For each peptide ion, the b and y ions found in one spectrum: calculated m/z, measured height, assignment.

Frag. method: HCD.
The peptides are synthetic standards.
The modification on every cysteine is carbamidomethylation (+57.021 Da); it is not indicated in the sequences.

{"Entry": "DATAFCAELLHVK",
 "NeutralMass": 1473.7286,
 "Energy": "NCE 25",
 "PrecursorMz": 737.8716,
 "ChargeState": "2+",
 "peakList": {"147.113": [0.12, "y1"], "187.071": [0.15, "b2"], "246.181": [0.17, "y2"], "288.119": [0.37, "b3"], "359.156": [0.33, "b4"], "383.240": [0.32, "y3"], "485.263": [0.07, "y8 2+"], "496.324": [0.19, "y4"], "506.225": [0.17, "b5"], "558.797": [0.35, "y9 2+"], "594.316": [0.37, "y10 2+"], "609.408": [0.19, "y5"], "644.840": [0.58, "y11 2+"], "666.255": [0.07, "b6"], "680.358": [0.09, "y12 2+"], "737.292": [0.04, "b7"], "738.451": [0.21, "y6"], "809.488": [0.46, "y7"], "866.335": [0.06, "b8"], "969.519": [1.00, "y8"], "979.419": [0.07, "b9"], "1092.503": [0.05, "b10"], "1116.587": [0.97, "y9"], "1187.624": [0.34, "y10"], "1229.562": [0.12, "b11"], "1288.672": [0.07, "y11"], "1328.630": [0.10, "b12"]}}

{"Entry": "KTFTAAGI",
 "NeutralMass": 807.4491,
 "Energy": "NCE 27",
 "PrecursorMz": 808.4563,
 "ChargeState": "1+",
 "peakList": {"230.150": [0.04, "b2"], "331.198": [0.05, "y4"], "377.218": [0.11, "b3"], "432.245": [0.06, "y5"], "478.266": [0.20, "b4"], "549.303": [0.64, "b5"], "579.314": [0.11, "y6"], "620.340": [1.00, "b6"], "677.362": [0.32, "b7"], "680.361": [0.07, "y7"]}}

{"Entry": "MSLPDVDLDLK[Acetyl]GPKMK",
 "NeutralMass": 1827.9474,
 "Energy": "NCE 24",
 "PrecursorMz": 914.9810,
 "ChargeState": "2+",
 "peakList": {"219.080": [0.05, "b2"], "278.153": [0.01, "y2"], "332.164": [0.02, "b3"], "503.301": [0.02, "y4"], "544.244": [0.01, "b5"], "560.323": [0.08, "y5"], "643.363": [0.03, "y11 2+"], "730.428": [0.03, "y6"], "749.403": [1.00, "y13 2+"], "805.945": [0.18, "y14 2+"], "843.512": [0.06, "y7"], "849.461": [0.04, "y15 2+"], "958.539": [0.05, "y8"], "986.450": [0.02, "b9"], "1071.623": [0.06, "y9"], "1186.650": [0.12, "y10"], "1285.718": [0.04, "y11"], "1400.745": [0.04, "y12"], "1497.798": [0.20, "y13"]}}

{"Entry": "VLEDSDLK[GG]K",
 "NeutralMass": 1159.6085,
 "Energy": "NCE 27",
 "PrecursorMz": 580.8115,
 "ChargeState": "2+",
 "peakList": {"147.113": [0.04, "y1"], "213.160": [0.39, "b2"], "342.202": [0.05, "b3"], "389.251": [0.07, "y2"], "457.229": [0.03, "b4"], "474.735": [0.05, "y7 2+"], "502.335": [0.05, "y3"], "531.277": [0.16, "y8 2+"], "617.362": [0.05, "y4"], "659.288": [0.02, "b6"], "704.394": [0.12, "y5"], "819.421": [0.34, "y6"], "948.463": [1.00, "y7"], "1014.510": [0.03, "b8"], "1061.547": [0.14, "y8"]}}

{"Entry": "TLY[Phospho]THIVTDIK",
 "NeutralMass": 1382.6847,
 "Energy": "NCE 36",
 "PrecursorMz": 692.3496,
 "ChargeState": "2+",
 "peakList": {"147.113": [0.97, "y1"], "215.139": [0.33, "b2"], "260.197": [1.00, "y2"], "375.224": [0.10, "y3"], "413.245": [0.04, "y7 2+"], "458.169": [0.30, "b3"], "476.271": [0.19, "y4"], "559.216": [0.14, "b4"], "575.340": [0.30, "y5"], "585.284": [0.12, "y9 2+"], "641.826": [0.03, "y10 2+"], "688.424": [0.22, "y6"], "696.275": [0.55, "b5"], "809.359": [0.33, "b6"], "825.483": [0.15, "y7"], "908.428": [0.16, "b7"], "926.531": [0.15, "y8"], "1124.502": [0.31, "b9"], "1169.560": [0.16, "y9"]}}

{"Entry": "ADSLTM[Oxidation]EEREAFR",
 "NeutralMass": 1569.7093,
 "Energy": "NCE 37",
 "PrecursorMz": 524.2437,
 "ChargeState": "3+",
 "peakList": {"175.119": [0.88, "y1"], "187.071": [0.97, "b2"], "274.103": [0.36, "b3"], "322.187": [0.09, "y2"], "339.688": [0.33, "y5 2+"], "393.224": [0.24, "y3"], "404.209": [0.70, "y6 2+"], "468.730": [0.33, "y7 2+"], "488.235": [0.06, "b5"], "522.267": [0.15, "y4"], "542.248": [0.30, "y8 2+"], "592.772": [1.00, "y9 2+"], "649.314": [0.36, "y10 2+"], "678.368": [0.12, "y5"], "692.830": [0.61, "y11 2+"], "750.343": [0.21, "y12 2+"]}}

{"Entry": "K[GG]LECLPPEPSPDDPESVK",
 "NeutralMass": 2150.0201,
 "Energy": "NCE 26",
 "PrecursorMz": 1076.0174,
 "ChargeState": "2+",
 "peakList": {"147.113": [0.01, "y1"], "333.213": [0.03, "y3"], "356.229": [0.05, "b2"], "485.272": [0.08, "b3"], "559.309": [0.26, "y5"], "645.302": [0.06, "b4"], "674.336": [0.06, "y6"], "697.328": [0.05, "y13 2+"], "758.387": [1.00, "b5"], "855.439": [0.08, "b6"], "886.415": [0.08, "y8"], "954.948": [0.01, "y17 2+"], "1002.965": [0.03, "b17 2+"], "1070.500": [0.27, "y10"], "1081.535": [0.20, "b8"], "1178.587": [0.02, "b9"], "1199.543": [0.02, "y11"], "1265.620": [0.03, "b10"], "1296.595": [0.12, "y12"], "1393.648": [1.00, "y13"], "1477.699": [0.02, "b12"], "1506.732": [0.04, "y14"], "1592.726": [0.08, "b13"], "1666.763": [0.02, "y15"]}}